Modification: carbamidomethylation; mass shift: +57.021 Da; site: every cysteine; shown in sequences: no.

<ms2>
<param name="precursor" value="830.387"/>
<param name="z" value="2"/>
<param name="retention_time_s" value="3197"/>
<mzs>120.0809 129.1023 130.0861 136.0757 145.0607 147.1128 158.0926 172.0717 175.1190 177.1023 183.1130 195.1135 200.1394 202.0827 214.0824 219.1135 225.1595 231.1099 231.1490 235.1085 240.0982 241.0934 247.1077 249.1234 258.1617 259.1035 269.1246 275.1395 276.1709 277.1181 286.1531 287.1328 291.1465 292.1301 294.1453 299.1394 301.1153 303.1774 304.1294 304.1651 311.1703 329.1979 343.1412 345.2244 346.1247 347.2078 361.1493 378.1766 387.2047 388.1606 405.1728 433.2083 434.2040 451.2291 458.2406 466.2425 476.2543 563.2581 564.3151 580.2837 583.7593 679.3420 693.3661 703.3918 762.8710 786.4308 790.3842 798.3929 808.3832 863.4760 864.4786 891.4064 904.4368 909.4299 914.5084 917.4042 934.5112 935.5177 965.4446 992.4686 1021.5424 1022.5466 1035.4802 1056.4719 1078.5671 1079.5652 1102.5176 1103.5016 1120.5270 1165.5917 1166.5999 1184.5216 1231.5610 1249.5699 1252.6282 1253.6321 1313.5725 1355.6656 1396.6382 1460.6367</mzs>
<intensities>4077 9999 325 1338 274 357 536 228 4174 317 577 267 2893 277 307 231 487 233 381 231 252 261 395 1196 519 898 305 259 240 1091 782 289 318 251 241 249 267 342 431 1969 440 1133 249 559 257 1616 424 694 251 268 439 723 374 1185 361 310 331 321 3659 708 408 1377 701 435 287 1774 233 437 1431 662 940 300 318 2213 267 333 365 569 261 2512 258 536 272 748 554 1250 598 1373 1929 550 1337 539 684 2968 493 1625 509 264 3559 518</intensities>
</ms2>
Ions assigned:
- 175.1190: y1
- 304.1651: y2
- 451.2291: y3
- 564.3151: y4
- 679.3420: y5
- 808.3832: y6
- 909.4299: y7
- 1056.4719: y8
- 1184.5216: y9
- 1313.5725: y10
- 1460.6367: y11
- 200.1394: b2
- 347.2078: b3
- 476.2543: b4
- 158.0926: y1-NH3
- 286.1531: y2-H2O
- 287.1328: y2-NH3
- 434.2040: y3-NH3
- 992.4686: y8-CH4SO
- 1120.5270: y9-CH4SO
- 583.7593: y9-H2O^2+
- 1249.5699: y10-CH4SO
- 1396.6382: y11-CH4SO
- 183.1130: b2-NH3
- 329.1979: b3-H2O
- 458.2406: b4-H2O
- 798.3929: prec-CH4SO^2+
- 346.1247: internal TED
- 120.0809: imm F
Candidate: AKFEQM[Oxidation]TEDLFER
Certainty: near certain
Other possibilities: none found
PTMs: oxidation on M6
Chemical formula: C72H110N18O25S
Calculated monoisotopic mass: 1658.7610 Da
Share of listed intensity explained: 49%
Backbone bonds with an ion: 11 of 12
Protein: Chaperone protein DnaK (dnaK, Q73Q16)
Position in protein: 297-309
Species: Treponema denticola

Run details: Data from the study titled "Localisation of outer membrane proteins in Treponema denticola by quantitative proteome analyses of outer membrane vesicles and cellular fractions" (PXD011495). Source organism: Treponema denticola ATCC 35405. Sample conditions: strain: ATCC 35405. The sample was digested using trypsin. For these measurements the instrument was Q Exactive.